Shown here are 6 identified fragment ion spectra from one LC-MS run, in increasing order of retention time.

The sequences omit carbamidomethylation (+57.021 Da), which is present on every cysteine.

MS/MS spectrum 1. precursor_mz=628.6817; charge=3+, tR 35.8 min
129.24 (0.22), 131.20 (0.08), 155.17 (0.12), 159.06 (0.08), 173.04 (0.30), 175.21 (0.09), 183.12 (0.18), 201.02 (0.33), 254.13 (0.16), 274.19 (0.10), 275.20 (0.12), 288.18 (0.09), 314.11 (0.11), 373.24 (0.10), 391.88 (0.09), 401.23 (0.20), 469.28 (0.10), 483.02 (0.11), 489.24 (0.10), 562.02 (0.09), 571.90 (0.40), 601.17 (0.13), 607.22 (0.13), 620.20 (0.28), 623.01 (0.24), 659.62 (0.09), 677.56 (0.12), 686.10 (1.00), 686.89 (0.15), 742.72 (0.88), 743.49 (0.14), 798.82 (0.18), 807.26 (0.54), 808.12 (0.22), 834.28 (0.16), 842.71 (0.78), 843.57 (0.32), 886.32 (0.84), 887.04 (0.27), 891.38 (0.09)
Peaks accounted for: a2 (173.04), b2-H2O (183.12), b2 (201.02), b3-H2O (254.13), y2 (275.20), a4 (373.24), b4 (401.23), y11++ (571.90), precursor-H2O+++ (623.01), y13++ (686.10), y14++ (742.72), y15++ (807.26), y16++ (842.71), y8 or y17++ (886.32)
Suggested sequence: LSAELLDAANNRGNAVKK - 90%
Molecular formula: C79H138N26O27; Explained intensity: 62%; Observed mass: 1883.023 Da; Stretches of unproven order: L1-S2, L6-D7, A8-V16

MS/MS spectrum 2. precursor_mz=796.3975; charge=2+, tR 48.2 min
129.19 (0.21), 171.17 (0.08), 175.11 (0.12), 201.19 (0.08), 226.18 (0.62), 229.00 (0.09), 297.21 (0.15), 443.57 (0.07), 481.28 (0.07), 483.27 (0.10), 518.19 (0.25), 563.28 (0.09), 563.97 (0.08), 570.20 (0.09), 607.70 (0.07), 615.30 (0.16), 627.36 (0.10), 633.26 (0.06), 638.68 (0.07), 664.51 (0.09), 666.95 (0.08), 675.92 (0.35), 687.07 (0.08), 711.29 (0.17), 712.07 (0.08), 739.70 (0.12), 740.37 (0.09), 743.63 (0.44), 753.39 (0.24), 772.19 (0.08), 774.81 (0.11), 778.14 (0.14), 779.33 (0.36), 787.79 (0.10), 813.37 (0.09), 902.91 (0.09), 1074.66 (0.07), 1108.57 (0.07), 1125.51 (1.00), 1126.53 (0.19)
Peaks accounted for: b2 (171.17), y1 (175.11), y5 (518.19), y10++ (563.28), y6-H2O (615.30), y11++ (627.36), y6 (633.26), y12-H2O++ (666.95), y12++ (675.92), b7 or y13++ (711.29), y14++ (739.70), b10 (1074.66), y10-NH3 (1108.57), y10 (1125.51), y10 isotope (1126.53)
Suggested sequence: LGAPKPFTFDGNGDR - 99%
Molecular formula: C71H106N20O22; Explained intensity: 44%; Observed mass: 1590.780 Da; Stretches of unproven order: P6-F9, G11-D14

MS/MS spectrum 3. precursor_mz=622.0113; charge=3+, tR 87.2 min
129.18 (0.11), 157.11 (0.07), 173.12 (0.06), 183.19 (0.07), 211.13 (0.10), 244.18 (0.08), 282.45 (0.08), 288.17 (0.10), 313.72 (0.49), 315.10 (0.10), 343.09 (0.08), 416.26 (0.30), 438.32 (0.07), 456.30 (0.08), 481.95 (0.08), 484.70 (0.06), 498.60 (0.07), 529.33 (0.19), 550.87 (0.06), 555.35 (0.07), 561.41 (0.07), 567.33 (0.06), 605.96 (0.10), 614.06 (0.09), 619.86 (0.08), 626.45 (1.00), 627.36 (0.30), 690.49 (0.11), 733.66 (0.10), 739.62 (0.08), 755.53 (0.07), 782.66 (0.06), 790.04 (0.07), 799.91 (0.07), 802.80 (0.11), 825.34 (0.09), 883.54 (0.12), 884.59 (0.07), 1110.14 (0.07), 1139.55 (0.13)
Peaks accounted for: y1-H2O (157.11), y3++ (173.12), b3 (244.18), y6++ (313.72), a4 (315.10), b4 (343.09), y4 (416.26), y5 (529.33), y11++ (555.35), b12-H2O++ (561.41), b13++ (619.86), y6 (626.45), y6 isotope (627.36), b8 (755.53), y8 (782.66), y9 (883.54), y9 isotope (884.59), b12 (1139.55)
Suggested sequence: GEGVGIELPETGVPLAIGR - 99%
Molecular formula: C82H138N22O27; Explained intensity: 65%; Observed mass: 1863.012 Da; Stretches of unproven order: G1-G3, G5-L8, P9-E10, I17-R19

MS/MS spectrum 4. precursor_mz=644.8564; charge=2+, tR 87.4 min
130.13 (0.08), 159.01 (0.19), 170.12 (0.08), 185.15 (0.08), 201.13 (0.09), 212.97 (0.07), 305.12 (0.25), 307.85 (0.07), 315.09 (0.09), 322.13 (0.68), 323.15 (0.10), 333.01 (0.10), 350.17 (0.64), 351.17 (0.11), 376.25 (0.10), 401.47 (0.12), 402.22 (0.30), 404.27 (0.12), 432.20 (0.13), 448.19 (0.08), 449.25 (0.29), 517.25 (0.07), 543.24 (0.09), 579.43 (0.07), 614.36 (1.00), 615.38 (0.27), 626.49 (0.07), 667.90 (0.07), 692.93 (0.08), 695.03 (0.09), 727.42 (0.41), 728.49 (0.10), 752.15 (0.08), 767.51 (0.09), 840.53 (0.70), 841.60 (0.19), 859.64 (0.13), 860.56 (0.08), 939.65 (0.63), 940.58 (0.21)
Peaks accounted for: y6++ (307.85), a2 (322.13), b2 (350.17), b2 isotope (351.17), y4 (402.22), b3-NH3 (432.20), b3 (449.25), y5 (517.25), y6 (614.36), y6 isotope (615.38), y7 (727.42), y7 isotope (728.49), y8 (840.53), y8 isotope (841.60), y9 (939.65), y9 isotope (940.58)
Suggested sequence: WYVILPDGLGR - 99%
Molecular formula: C62H93N15O15; Explained intensity: 71%; Observed mass: 1287.698 Da; Stretches of unproven order: W1-Y2, G8-R11

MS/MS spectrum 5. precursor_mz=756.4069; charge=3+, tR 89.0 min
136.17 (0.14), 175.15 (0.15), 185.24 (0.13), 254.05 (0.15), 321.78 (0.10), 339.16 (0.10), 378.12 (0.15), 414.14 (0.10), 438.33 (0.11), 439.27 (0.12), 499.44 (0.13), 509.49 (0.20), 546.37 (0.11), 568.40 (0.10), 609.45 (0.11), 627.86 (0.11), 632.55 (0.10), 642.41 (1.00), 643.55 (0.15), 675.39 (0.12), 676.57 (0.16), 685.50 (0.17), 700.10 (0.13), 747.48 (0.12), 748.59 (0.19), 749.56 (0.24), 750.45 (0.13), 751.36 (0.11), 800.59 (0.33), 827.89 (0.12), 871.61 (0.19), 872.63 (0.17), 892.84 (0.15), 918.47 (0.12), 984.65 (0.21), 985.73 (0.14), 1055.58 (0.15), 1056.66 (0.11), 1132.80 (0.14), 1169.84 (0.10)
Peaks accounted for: Y immonium (136.17), y1 (175.15), y6++ (321.78), b11++ (568.40), y6 (642.41), y6 isotope (643.55), b13++ (675.39), y8 (918.47), y18++ (984.65), y10 (1132.80)
Suggested sequence: NKGVQPLLDAVVDYLPSPADR - 90%
Molecular formula: C101H163N27O32; Explained intensity: 34%; Observed mass: 2266.199 Da; Stretches of unproven order: N1-G3, V4-V11, V12-D13, Y14-L15, P16-D20

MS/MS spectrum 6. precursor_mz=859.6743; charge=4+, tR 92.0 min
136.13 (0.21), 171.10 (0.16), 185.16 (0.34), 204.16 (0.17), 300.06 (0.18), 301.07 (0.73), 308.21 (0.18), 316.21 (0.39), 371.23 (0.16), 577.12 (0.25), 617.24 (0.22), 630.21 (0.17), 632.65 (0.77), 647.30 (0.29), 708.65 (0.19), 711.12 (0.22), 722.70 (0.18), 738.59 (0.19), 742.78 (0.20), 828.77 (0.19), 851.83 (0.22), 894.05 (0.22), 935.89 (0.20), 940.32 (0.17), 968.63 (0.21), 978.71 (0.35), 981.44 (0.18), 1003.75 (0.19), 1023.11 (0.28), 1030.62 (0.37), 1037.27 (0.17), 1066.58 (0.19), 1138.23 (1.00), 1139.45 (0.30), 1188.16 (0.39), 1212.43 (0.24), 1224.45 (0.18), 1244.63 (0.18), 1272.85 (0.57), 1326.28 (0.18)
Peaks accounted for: Y immonium (136.13), b2 (185.16), y2 (204.16), y3 (301.07), b3 (316.21), b7 (630.21), y19+++ (711.12), y16++ (894.05), y18++ (1030.62), y21++ (1138.23), y24++ (1272.85)
Suggested sequence: IAMIGSGYVGLVSGACLADFGHEVVCIDKDPGK - 90%
Molecular formula: C150H239N39O47S3; Explained intensity: 39%; Observed mass: 3434.668 Da; Stretches of unproven order: I1-A2, I4-G7, Y8-V9, G10-V12, S13-G14, C16-L17, A18-D30, G32-K33

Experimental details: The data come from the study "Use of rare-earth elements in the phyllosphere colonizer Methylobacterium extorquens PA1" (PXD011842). Biological source: Methylorubrum extorquens PA1. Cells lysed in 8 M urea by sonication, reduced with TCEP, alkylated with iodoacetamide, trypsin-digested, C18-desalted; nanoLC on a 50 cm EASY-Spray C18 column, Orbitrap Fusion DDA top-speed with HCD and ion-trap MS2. Recorded for this sample: strain: PA1; material: bacterial cells. Peptides were generated by digestion with trypsin. Precursors were fragmented using HCD; instrument: Orbitrap Fusion. Fragment m/z values are accurate only to about 0.5.